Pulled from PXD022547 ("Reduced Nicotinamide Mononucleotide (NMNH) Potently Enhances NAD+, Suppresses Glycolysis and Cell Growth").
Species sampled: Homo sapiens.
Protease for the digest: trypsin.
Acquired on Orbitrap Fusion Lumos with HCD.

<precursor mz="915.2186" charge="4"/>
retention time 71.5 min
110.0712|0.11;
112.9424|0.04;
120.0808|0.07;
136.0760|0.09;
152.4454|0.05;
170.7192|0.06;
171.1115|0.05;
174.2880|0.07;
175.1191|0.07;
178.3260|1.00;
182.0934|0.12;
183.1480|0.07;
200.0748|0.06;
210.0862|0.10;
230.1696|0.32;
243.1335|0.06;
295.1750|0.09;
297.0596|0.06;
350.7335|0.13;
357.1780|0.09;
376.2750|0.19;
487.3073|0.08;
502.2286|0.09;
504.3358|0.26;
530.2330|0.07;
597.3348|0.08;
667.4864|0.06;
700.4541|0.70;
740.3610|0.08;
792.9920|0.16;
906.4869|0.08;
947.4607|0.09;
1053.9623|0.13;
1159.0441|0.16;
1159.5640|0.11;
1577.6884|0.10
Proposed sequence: LENVLFGPHDC[+57.0215]SHAPPDGYPIIPTSGSVPVQK[+229.1629]
How sure: probable, 90%
Monoisotopic mass: 3656.8500 Da; Error: -1.3 ppm; Share of listed intensity explained: 48%; Bonds covered: 8 of 31; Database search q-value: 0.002; Protein: Exosome complex component 10 (EXOSC10, Q01780); Location: 602-633; Organism: Homo sapiens; Stretches of unproven order: L1-E2, V4-A14, P15-Y19, P20-I21, I22-V28, P29-V30
Peak labels: y_4 (700.4541), tag ion (230.1696), y_2 (504.3358), y_1 (376.2750), b_21++ (1159.0441), y_4++ (350.7335), b_19++ (1053.9623), imm. H (110.0712), b_14 (1577.6884), imm. Y (136.0760), b_3 (357.1780), y_2-NH3 (487.3073), imm. F (120.0808), b_2 (243.1335)